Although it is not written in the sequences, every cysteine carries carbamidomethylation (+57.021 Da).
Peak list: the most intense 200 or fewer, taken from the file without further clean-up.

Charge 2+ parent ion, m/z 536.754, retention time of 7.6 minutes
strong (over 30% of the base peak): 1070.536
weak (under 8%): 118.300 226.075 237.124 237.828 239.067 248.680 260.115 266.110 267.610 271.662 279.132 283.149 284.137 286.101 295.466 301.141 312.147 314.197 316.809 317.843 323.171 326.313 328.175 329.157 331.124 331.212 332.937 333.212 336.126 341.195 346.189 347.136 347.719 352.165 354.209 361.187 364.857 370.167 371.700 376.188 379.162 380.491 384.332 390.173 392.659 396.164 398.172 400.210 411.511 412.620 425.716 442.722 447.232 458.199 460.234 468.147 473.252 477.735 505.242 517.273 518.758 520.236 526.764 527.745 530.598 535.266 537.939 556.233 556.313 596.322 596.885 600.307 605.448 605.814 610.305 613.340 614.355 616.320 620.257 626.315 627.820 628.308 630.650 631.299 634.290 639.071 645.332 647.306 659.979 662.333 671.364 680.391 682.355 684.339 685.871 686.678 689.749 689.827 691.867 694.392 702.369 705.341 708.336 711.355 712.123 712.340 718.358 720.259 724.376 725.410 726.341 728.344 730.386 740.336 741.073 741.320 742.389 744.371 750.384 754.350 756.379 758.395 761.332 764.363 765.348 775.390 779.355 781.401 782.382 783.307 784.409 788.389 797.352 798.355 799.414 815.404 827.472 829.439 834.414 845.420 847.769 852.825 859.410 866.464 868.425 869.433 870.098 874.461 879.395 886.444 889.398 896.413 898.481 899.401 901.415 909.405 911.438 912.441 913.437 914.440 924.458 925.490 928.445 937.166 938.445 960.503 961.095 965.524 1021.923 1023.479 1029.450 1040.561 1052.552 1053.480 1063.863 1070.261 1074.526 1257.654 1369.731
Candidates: {"GSEGPQGVRGE": "high"}
Calculated mass: 1071.4945 Da
Explained intensity: 9%
Bond coverage: 7 of 10
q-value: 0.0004
Species: Homo sapiens
What each peak is:
| m/z | ion |
|---|---|
| 323.171 | y6^2 |
| 331.124 | b4 |
| 361.187 | y3 |
| 371.700 | y7^2 |
| 400.210 | y8^2 |
| 425.716 | b9-18^2 |
| 517.273 | y5 |
| 527.745 | p-18^2 |
| 556.233 | b6 |
| 628.308 | y6-17 |
| 645.332 | y6 |
| 712.340 | b8 |
| 724.376 | y7-18 |
| 742.389 | y7 |
| 781.401 | y8-18 |
| 782.382 | y8-17 |
| 799.414 | y8 |
| 868.425 | b9 |
| 869.433 | b9 iso1 |
| 911.438 | y9-17 |
| 912.441 | y9-17 iso1 |
| 928.445 | y9 |

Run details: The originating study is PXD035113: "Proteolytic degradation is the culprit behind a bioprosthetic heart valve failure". This sample is of Homo sapiens origin. The proteins had been digested by trypsin. Data acquired on maXis.